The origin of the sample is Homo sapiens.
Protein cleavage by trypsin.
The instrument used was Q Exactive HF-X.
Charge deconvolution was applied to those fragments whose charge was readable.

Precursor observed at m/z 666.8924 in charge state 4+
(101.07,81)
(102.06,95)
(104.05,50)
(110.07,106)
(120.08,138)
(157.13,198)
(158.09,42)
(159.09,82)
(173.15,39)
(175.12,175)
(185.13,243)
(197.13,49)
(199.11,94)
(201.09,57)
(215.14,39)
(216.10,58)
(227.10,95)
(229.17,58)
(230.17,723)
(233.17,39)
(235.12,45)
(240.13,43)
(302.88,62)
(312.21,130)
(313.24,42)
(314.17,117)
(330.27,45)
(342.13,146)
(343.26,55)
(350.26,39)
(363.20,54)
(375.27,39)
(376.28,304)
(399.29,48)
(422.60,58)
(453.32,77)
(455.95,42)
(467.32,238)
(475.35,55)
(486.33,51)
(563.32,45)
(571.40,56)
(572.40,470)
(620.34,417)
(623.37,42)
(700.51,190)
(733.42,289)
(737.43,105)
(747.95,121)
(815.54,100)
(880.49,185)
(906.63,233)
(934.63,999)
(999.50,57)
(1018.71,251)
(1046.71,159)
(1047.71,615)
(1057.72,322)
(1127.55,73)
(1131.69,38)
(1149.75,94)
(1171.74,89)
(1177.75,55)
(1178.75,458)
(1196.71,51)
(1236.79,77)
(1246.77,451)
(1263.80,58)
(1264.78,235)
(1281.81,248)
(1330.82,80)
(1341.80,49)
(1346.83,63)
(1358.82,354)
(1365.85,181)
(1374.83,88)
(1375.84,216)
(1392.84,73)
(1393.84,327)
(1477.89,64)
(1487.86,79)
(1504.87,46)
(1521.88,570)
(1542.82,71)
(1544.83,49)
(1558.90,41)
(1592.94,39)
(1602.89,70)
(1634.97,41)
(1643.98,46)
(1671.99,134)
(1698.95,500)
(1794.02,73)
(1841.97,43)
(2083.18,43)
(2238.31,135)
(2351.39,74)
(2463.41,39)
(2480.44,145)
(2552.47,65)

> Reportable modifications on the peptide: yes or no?
Yes, specifically a TMT 6/10/11-plex tag on K6 and a TMT 6/10/11-plex tag on K9.

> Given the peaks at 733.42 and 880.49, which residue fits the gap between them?
It works out to 147.07, which fits phenylalanine (F) (residue mass 147.07).

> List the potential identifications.
* LAELSK(tmt)SNK(tmt)QNLFLGSLTSR: 0.99

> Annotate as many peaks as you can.
101.07 [immonium Q], 102.06 [immonium E], 120.08 [immonium F], 157.13 [a2], 158.09 [y1-NH3], 175.12 [y1], 185.13 [b2], 230.17 [tag ion], 314.17 [b3], 363.20 [y3], 563.32 [y5], 620.34 [y6], 733.42 [y7], 880.49 [y8], 1592.94 [y12], 1643.98 [a11], 1671.99 [b11], 1794.02 [y14], 2238.31 [y16], 2351.39 [y17], 2463.41 [y18-NH3], 2480.44 [y18]